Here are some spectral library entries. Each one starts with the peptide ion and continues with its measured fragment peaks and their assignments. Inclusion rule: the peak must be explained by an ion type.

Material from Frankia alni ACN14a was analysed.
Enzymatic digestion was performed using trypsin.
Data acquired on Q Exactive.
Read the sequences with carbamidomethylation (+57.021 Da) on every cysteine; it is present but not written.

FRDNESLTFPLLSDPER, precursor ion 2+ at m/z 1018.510
158.092:12 = y1-NH3
175.119:191 = y1
227.103:18 = int PE
287.151:35 = b2-NH3
304.178:23 = b2
383.202:25 = y3-H2O
384.188:68 = y3-NH3
401.214:999 = y3
419.203:55 = b3
499.214:11 = y4-NH3
516.236:15 = y4
526.289:13 = int PLLSD
533.247:11 = b4
603.273:17 = y5
634.295:12 = a5
662.286:42 = b5
716.365:13 = y6
749.320:12 = b6
862.412:12 = b7
909.468:12 = y8-NH3
926.495:72 = y8
963.450:16 = b8
1009.506:55 = parent-H2O++
1010.003:87 = parent-NH3++
1073.562:33 = y9
1082.529:17 = a9
1110.524:41 = b9
1174.615:37 = y10
1287.691:13 = y11
1320.674:15 = b11
1374.730:50 = y12
1433.741:21 = b12
1503.768:12 = y13
1520.778:11 = b13
1600.790:11 = y14-NH3
1617.813:41 = y14
1635.804:523 = b14
1732.838:26 = b15
1861.908:33 = b16
Assignment confidence: 99%

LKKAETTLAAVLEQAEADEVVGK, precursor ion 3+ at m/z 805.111
204.134:548 = y2
303.204:464 = y3
402.274:202 = y4
514.318:580 = b10++
531.317:233 = y5
563.845:465 = b11++
620.393:234 = b12++
646.338:291 = y6
684.906:180 = b13++
717.377:552 = y7
846.420:790 = y8
885.537:204 = b8
917.457:999 = y9
956.577:248 = b9
1027.623:581 = b10
1028.488:262 = y10-NH3
1045.517:513 = y10
1126.702:553 = b11
1174.558:780 = y11
1239.759:258 = b12
1287.645:492 = y12
1510.751:430 = y15-H2O
Assignment confidence: 99%

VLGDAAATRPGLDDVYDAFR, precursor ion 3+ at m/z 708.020
175.119:312 = y1
185.165:615 = a2
201.124:333 = int LD-CO
213.160:227 = b2
229.118:77 = int LD
286.141:79 = int LGD
393.225:254 = y3
762.877:79 = y13++
763.375:105 = y13++ M+1
770.383:142 = y6
798.396:238 = y14++
833.915:272 = y15++
869.432:478 = y16++
926.947:154 = y17++
946.455:82 = y18-H2O++
946.956:148 = y18-H2O++ M+1
955.459:999 = y18++
1012.003:153 = y19++
1267.600:119 = y11
Assignment confidence: 99%

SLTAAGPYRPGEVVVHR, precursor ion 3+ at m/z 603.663
145.097:160 = int TA-CO
155.081:62 = int GP
173.092:204 = int TA
173.129:832 = a2
175.119:301 = y1
197.128:47 = int LT-H2O
201.123:319 = b2
215.138:37 = int LT
226.119:52 = int AGP
244.129:45 = int TAA
284.160:193 = b3-H2O
302.171:121 = b3
355.197:145 = b4-H2O
373.207:34 = b4
426.235:48 = b5-H2O
474.245:29 = int GPYR
510.314:29 = y4
524.802:33 = y9++
609.385:45 = y5
646.348:41 = y11-NH3++
654.862:381 = y11++
674.862:74 = y12-NH3++
683.373:999 = y12++
710.382:44 = y13-NH3++
718.892:967 = y13++
754.410:503 = y14++
804.935:890 = y15++
892.497:183 = y8
Assignment confidence: 99%

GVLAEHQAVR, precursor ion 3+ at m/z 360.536
84.045:41 = immonium E-H2O
86.097:450 = immonium L/I
101.072:77 = immonium Q
102.055:22 = immonium E
110.072:160 = immonium H
129.102:999 = a2
157.097:166 = b2
157.134:166 = int LA-CO
158.092:35 = y1-NH3
171.112:11 = int AV
173.092:52 = int AE-CO
175.119:233 = y1
185.129:122 = int LA
201.086:28 = int AE
249.097:50 = int EH-H2O
266.124:12 = int HQ
267.109:46 = int EH
274.186:31 = y2
305.675:371 = y5++
338.143:38 = int AEH
345.224:132 = y3
370.196:61 = y6++
405.714:243 = y7++
453.743:21 = y8-NH3++
456.254:34 = y4-NH3
462.257:152 = y8++
466.202:13 = int AEHQ
473.284:258 = y4
610.343:196 = y5
739.386:137 = y6
810.418:60 = y7
Assignment confidence: 99%

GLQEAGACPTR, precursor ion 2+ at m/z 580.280
84.045:136 = immonium E-H2O
86.097:187 = immonium L/I
101.071:645 = immonium Q
102.055:24 = immonium E
112.087:68 = immonium R-NH3
129.066:29 = int AG
143.118:577 = a2
158.092:54 = y1-NH3
171.113:342 = b2
175.119:472 = y1
230.114:84 = int QE-CO
240.098:88 = int QE-H2O
242.150:58 = int LQ
258.109:255 = int QE
299.171:226 = b3
329.147:86 = int QEA
356.194:102 = y3-NH3
366.679:27 = y7++
373.220:315 = y3
428.213:56 = b4
486.223:465 = y9-H2O++
499.254:27 = b5
533.251:294 = y4
604.288:159 = y5
661.309:999 = y6
732.347:853 = y7
843.374:43 = y8-H2O
861.389:726 = y8
972.425:130 = y9-NH3
989.451:120 = y9
Assignment confidence: 99%